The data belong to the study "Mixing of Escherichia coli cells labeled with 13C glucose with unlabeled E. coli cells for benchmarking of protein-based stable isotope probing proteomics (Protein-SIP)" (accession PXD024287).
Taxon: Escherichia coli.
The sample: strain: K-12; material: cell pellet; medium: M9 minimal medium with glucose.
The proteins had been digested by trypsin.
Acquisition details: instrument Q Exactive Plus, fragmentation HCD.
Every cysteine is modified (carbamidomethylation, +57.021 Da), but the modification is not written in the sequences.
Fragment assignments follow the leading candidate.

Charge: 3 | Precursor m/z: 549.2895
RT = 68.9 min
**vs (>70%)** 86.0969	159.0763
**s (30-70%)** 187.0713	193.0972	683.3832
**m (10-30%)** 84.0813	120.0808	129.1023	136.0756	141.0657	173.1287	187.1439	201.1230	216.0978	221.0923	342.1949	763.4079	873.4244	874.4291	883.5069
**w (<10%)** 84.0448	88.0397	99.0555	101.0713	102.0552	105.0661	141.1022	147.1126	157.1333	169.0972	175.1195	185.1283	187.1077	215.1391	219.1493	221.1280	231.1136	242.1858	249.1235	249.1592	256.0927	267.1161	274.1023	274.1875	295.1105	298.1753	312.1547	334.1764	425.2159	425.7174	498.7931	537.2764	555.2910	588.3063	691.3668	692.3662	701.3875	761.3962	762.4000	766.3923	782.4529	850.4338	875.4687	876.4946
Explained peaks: {"y1": 147.1126, "y6": 683.3832, "y6++": 342.1949, "y7": 782.4529, "y8": 883.5069, "y9++": 498.7931, "b2": 187.0713, "b3": 274.1023, "y1-H2O": 129.1023, "b3-H2O": 256.0927, "a1": 88.0397, "a2": 159.0763, "PA-CO internal": 141.1022, "PA internal": 169.0972, "TV-CO internal": 173.1287, "TL-CO internal": 187.1439, "TV internal": 201.1230, "TL internal": 215.1391, "SQ internal": 216.0978, "FT-CO internal": 221.1280, "FT-H2O internal": 231.1136, "FT internal": 249.1235, "TVP internal": 298.1753, "PARPD internal": 537.2764, "imm. Q-NH3": 84.0448, "imm. K-NH3": 84.0813, "imm. L/I": 86.0969, "imm. Q": 101.0713, "imm. F": 120.0808}
Interpretation: DASQFTLTVPARPDK [near certain, 99%]
PTMs: none | Elemental formula: C72H116N20O24